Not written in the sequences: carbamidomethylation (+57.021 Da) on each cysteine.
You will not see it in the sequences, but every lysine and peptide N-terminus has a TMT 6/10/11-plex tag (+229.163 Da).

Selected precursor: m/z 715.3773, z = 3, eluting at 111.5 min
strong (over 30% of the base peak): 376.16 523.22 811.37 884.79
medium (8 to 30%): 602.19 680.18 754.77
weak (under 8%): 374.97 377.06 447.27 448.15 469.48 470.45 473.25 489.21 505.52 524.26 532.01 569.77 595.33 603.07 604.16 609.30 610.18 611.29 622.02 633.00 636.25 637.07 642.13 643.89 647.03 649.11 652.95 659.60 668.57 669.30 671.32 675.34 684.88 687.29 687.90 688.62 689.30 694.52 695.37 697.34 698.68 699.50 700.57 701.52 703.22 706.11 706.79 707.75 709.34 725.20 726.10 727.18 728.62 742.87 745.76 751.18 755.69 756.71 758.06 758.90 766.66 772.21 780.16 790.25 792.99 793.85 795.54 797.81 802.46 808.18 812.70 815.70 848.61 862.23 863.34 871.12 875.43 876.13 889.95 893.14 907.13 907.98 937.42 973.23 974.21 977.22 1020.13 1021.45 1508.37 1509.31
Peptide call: STAIIFDDDEGDLFK
Assignment confidence: 99%
PTMs: only the fixed ones
Precursor error: +0.5 ppm
Explained intensity: 68%
Bond coverage: 7 of 14
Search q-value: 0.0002
Protein: WASH complex subunit 2 (Washc2, Q6PGL7)
Position in protein: 472-486
Protein's organism: Mus musculus
Measured neutral mass: 2143.110 Da
Residues whose order the peaks leave open: S1-I4, I5-F6, D7-E10
Marked peaks: 884.79 [b14++], 811.37 [b13++], 376.16 [y1], 523.22 [y2], 602.19 [b4], 754.77 [b12++], 636.25 [y3], 377.06 [y1 M+1], 524.26 [y2 M+1], 862.23 [b6], 802.46 [b13-H2O++], 808.18 [y5], 1508.37 [b12], 745.76 [b12-H2O++], 603.07 [b4 M+1], 751.18 [y4], 595.33 [b9-H2O++], 1509.31 [b12 M+1], 637.07 [y3 M+1], 863.34 [b6 M+1]

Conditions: Sample from Mus musculus. Protease for the digest: trypsin. These are CID spectra. Low-resolution MS/MS; allow 0.5 m/z on fragment masses.